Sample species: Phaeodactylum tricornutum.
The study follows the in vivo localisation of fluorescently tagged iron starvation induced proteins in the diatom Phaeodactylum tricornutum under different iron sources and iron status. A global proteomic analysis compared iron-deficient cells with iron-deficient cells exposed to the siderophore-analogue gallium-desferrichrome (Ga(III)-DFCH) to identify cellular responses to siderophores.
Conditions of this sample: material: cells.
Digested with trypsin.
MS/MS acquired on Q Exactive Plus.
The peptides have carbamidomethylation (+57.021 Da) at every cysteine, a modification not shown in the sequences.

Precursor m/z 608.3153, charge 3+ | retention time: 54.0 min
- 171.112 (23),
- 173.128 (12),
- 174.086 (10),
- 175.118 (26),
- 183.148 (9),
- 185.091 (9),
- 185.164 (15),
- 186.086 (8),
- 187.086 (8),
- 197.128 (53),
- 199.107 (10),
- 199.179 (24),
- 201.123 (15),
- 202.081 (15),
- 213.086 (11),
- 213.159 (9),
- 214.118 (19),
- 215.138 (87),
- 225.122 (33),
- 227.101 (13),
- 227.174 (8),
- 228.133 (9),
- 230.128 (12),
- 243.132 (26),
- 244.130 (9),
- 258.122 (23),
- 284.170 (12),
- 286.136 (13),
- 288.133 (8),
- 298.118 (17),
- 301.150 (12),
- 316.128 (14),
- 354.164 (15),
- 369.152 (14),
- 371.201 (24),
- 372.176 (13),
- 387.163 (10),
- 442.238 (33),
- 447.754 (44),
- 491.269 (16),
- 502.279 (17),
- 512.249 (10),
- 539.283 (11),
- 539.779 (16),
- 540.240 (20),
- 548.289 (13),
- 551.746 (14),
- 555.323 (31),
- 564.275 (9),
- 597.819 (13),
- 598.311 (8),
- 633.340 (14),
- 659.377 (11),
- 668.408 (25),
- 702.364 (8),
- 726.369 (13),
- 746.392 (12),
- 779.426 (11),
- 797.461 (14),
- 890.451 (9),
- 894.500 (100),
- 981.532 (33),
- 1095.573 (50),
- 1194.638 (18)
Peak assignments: y2 +HK 284.170; y3 +S 371.201; y4 +A 442.238; y5 +L 555.323; y6 +L 668.408; y8 +PE 894.500; y8++ 447.754; y9 +S 981.532; y9++ 491.269; y10 +N 1095.573; y10++ 548.289; y11 +V 1194.638; y11++ 597.819; y12++ +A 633.340; b2 +EL 243.132; b3 +E 372.176; y10-H2O++ 539.283; y10-NH3++ 539.779; b2-H2O 225.122; b3-H2O 354.164; b4-H2O 540.240; a2 215.138; int AV 171.112; int NS-CO 174.086; int SP 185.091; int PE-CO 199.107; int LL-CO 199.179; int NS 202.081; int VN 214.118; int PE 227.101; int LL 227.174; int WA-CO 230.128; int WA 258.122; int EW-CO 288.133; int EW-H2O 298.118; int VNS 301.150; int EW 316.128; int EWA-H2O 369.152; int EWA 387.163
Top candidate: ELEWAVNSPELLASHK (prob. 99%)
Molecular formula: C82H127N21O26
Monoisotopic mass: 1821.9261 Da
Precursor mass error: -1.1 ppm
Explained intensity: 73%
Bond coverage: 12 of 15
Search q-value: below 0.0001
Neutral mass: 1821.924 Da